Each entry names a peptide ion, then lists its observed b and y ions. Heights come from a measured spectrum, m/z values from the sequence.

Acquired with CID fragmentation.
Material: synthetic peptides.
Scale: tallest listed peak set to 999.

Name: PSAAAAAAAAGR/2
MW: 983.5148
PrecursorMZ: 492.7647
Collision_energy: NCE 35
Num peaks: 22
175.12 40 y1+
185.09 90 b2+
232.14 90 y2+
256.13 190 b3+
303.18 200 y3+
327.17 300 b4+
329.69 20 y8++
374.21 340 y4+
398.20 330 b5+
445.25 549 y5+
469.24 330 b6+
516.29 819 y6+
540.28 250 b7+
587.33 999 y7+
611.31 200 b8+
658.36 719 y8+
682.35 140 b9+
729.40 330 y9+
753.39 60 b10+
800.44 390 y10+
810.41 20 b11+
887.47 180 y11+

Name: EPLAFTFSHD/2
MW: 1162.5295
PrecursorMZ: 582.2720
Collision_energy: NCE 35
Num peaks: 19
227.10 20 b2+
271.10 40 y2+
340.19 20 b3+
358.14 140 y3+
377.16 30 y6++
411.22 40 b4+
412.68 10 y7++
469.22 200 y8++
505.20 370 y4+
515.75 60 b9++
517.75 70 y9++
558.29 120 b5+
606.25 999 y5+
659.34 60 b6+
753.32 939 y6+
806.41 20 b7+
824.36 200 y7+
937.44 60 y8+
1034.49 20 y9+

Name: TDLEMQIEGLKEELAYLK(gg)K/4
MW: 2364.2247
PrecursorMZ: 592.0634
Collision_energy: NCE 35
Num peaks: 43
217.08 250 b2+
251.67 50 y3++
283.84 20 y6+++
330.17 110 b3+
333.20 250 y4++
368.72 280 y5++
369.87 30 y8+++
389.25 470 y2+
412.57 10 y9+++
425.26 110 y6++
450.27 20 y10+++
459.21 200 b4+
469.27 70 y11+++
489.78 30 y7++
502.33 819 y3+
512.29 90 y12+++
549.98 200 y13+++
554.31 90 y8++
618.35 90 y9++
629.82 40 b11++
636.35 10 y15+++
665.40 999 y4+
674.90 80 y10++
679.36 789 y16+++
694.34 120 b12++
703.41 240 y11++
736.44 340 y5+
740.38 60 b18+++
758.86 919 b13++
824.47 420 y13++
831.39 120 b7+
849.52 50 y6+
850.92 609 b15++
888.50 80 y14++
932.46 140 b16++
960.43 30 b8+
978.56 10 y7+
989.00 30 b17++
1017.46 30 b9+
1018.54 60 y16++
1130.54 70 b10+
1132.60 30 y18++
1258.63 20 b11+

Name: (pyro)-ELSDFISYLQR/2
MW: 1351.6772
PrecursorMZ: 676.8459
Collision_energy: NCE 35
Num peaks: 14
303.18 130 y2+
416.26 260 y3+
427.18 260 b4+
564.79 50 y9++
574.25 659 b5+
579.32 260 y4+
666.36 999 y5+
687.33 270 b6+
774.37 140 b7+
779.44 320 y6+
926.51 50 y7+
937.43 40 b8+
1050.51 200 b9+
1178.57 40 b10+

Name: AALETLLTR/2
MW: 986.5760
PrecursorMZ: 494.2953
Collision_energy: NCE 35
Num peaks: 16
143.08 20 b2+
175.12 110 y1+
256.17 160 b3+
276.17 430 y2+
385.21 250 b4+
389.25 519 y3+
423.26 999 y7++
458.78 70 y8++
486.26 340 b5+
502.33 250 y4+
599.34 350 b6+
603.38 749 y5+
712.42 320 b7+
732.43 599 y6+
813.47 130 b8+
845.51 360 y7+

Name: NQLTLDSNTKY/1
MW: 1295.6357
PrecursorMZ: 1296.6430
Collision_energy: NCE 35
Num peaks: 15
411.22 30 y3+
457.24 100 b4+
525.27 120 y4+
570.32 90 b5+
612.30 999 y5+
685.35 260 b6+
727.33 649 y6+
772.38 190 b7+
840.41 410 y7+
886.43 180 b8+
941.46 709 y8+
987.47 579 b9+
1054.54 669 y9+
1115.57 380 b10+
1182.60 110 y10+

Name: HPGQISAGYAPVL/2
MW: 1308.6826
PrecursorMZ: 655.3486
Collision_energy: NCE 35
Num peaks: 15
328.22 400 y3+
399.26 170 y4+
491.74 40 b10++
533.28 40 b5+
540.27 160 b11++
562.32 20 y5+
589.80 999 b12++
619.34 30 y6+
620.32 30 b6+
690.38 20 y7+
691.35 40 b7+
748.37 30 b8+
777.41 30 y8+
911.44 270 b9+
982.47 839 b10+

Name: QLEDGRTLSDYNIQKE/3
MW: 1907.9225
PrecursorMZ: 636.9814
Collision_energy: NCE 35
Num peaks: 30
242.15 40 b2+
259.15 30 y4++
276.16 140 y2+
371.19 30 b3+
397.71 20 y6++
404.21 80 y3+
455.22 10 y7++
486.22 30 b4+
498.74 40 y8++
500.76 30 b9++
517.30 70 y4+
543.24 30 b5+
555.28 50 y9++
558.27 50 b10++
605.80 70 y10++
631.34 360 y5+
683.85 50 y11++
696.82 60 b12++
699.34 30 b6+
712.36 579 y12++
753.37 50 b13++
769.88 799 y13++
794.40 240 y6+
800.39 110 b7+
817.39 100 b14++
834.40 999 y14++
881.44 579 b15++
890.94 30 y15++
909.43 50 y7+
996.46 110 y8+

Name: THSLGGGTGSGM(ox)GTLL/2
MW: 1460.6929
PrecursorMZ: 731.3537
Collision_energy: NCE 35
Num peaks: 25
245.19 129 y2+
439.23 97 b4+
496.25 97 b5+
530.23 64 b12++
550.29 97 y5+
553.27 97 b6+
558.74 32 b13++
607.31 193 y6+
609.26 354 b14++
610.29 226 b7+
665.81 999 b15++
694.34 97 y7+
711.34 193 b8+
751.37 97 y8+
768.36 97 b9+
852.41 64 y9+
855.40 193 b10+
909.43 64 y10+
912.42 97 b11+
966.46 97 y11+
1023.48 226 y12+
1059.45 258 b12+
1116.47 64 b13+
1217.52 322 b14+
1223.59 32 y14+

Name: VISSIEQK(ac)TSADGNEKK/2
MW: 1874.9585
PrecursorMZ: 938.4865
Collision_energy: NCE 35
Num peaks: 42
275.21 40 y2+
300.19 20 b3+
387.22 70 b4+
404.25 20 y3+
424.71 10 y8++
464.26 20 b8++
500.31 50 b5+
518.29 40 y4+
558.30 40 b10++
575.31 999 y5+
593.82 80 b11++
624.31 50 y11++
629.35 70 b6+
651.33 70 b12++
679.84 70 b13++
688.84 140 y12++
690.34 220 y6+
736.86 90 b14++
745.38 20 y13++
757.41 80 b7+
761.38 250 y7+
788.89 230 y14++
832.41 789 y15++
848.41 619 y8+
865.43 20 b16++
888.95 190 y16++
927.51 160 b8+
949.46 490 y9+
1028.56 130 b9+
1115.59 50 b10+
1119.56 470 y10+
1186.63 70 b11+
1247.62 390 y11+
1301.66 220 b12+
1358.68 130 b13+
1376.67 659 y12+
1472.72 40 b14+
1489.75 20 y13+
1576.78 20 y14+
1601.77 140 b15+
1663.81 70 y15+
1729.86 50 b16+

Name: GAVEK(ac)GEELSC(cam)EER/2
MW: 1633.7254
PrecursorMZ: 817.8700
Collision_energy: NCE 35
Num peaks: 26
304.16 70 y2+
357.18 60 b4+
433.20 130 y3+
527.28 220 b5+
584.30 70 b6+
593.23 410 y4+
639.79 110 y10++
666.29 70 b12++
680.27 999 y5+
704.31 280 y11++
713.35 170 b7+
730.81 50 b13++
753.84 180 y12++
789.36 30 y13++
793.35 420 y6+
842.39 170 b8+
922.39 370 y7+
955.47 609 b9+
1042.51 260 b10+
1051.44 170 y8+
1108.46 979 y9+
1202.54 70 b11+
1278.56 260 y10+
1331.58 110 b12+
1407.61 70 y11+
1460.62 100 b13+

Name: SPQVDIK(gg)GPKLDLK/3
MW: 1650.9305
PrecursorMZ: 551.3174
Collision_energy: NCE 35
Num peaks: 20
185.09 10 b2+
260.20 280 y2+
313.15 10 b3+
385.74 20 y7++
412.22 30 b4+
506.81 20 y8++
518.77 20 b9++
527.25 30 b5+
563.35 50 y9++
582.82 10 b10++
620.87 90 y10++
639.36 20 b11++
640.33 30 b6+
670.40 120 y11++
696.88 999 b12++
734.43 150 y12++
753.42 70 b13++
770.48 30 y7+
782.96 10 y13++
882.47 30 b7+